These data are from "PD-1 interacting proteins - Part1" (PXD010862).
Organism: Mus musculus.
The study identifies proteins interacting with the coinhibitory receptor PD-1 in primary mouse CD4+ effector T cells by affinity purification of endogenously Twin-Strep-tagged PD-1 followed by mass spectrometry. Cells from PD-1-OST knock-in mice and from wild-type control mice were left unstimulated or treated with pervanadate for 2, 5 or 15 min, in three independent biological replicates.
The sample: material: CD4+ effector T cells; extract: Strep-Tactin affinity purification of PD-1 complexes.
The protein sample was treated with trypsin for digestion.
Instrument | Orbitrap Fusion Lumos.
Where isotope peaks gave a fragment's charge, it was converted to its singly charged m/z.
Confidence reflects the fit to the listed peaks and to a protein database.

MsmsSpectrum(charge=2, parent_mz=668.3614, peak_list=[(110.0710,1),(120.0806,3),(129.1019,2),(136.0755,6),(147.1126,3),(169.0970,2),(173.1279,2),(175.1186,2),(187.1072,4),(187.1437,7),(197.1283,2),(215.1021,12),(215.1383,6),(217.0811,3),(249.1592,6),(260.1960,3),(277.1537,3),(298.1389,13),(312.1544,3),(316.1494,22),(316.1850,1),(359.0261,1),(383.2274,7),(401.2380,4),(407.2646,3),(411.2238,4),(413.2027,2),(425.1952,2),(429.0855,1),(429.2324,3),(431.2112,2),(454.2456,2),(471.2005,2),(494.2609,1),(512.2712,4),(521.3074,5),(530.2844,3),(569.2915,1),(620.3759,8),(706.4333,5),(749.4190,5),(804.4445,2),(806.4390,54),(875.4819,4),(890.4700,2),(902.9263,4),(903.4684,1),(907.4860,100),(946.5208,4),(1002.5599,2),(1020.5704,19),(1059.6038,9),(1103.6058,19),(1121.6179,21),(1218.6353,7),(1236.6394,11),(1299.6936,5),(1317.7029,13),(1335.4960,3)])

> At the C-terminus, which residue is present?
K = lysine.

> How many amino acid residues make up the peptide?
It contains 12 residues.

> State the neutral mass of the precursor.
1334.708 Da, obtained as 2 × (m/z − 1.00728).

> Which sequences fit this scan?
VDTLTGEVNFLK
Certainty: near certain

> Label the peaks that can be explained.
Imm-F 120.0806 | y1-H2O 129.1019 | y1 147.1126 | a2 187.1072 | int. TL-CO 187.1437 | int. TL-H2O 197.1283 | b2 215.1021 | int. TL 215.1383 | int. DT 217.0811 | y2 260.1960 | b3-H2O 298.1389 | b3 316.1494 | int. TLT 316.1850 | a4 401.2380 | y3 407.2646 | b4-H2O 411.2238 | b4 429.2324 | int. DTLT 431.2112 | y8 2+ 454.2456 | b5-H2O 512.2712 | y4 521.3074 | b5 530.2844 | b6-H2O 569.2915 | y5 620.3759 | y6 749.4190 | y7 806.4390 | y8 907.4860 | y9-H2O 1002.5599 | y9 1020.5704 | y10-H2O 1103.6058 | y10 1121.6179 | y11-H2O 1218.6353 | y11 1236.6394

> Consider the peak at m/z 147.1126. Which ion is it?
mz=147.1126; ion=y1; description=the last residue (K), charge 1+

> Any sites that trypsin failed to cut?
No, none.

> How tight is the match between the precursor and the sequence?
Using the theoretical m/z of 668.3614, one obtains an error of 0.0 ppm.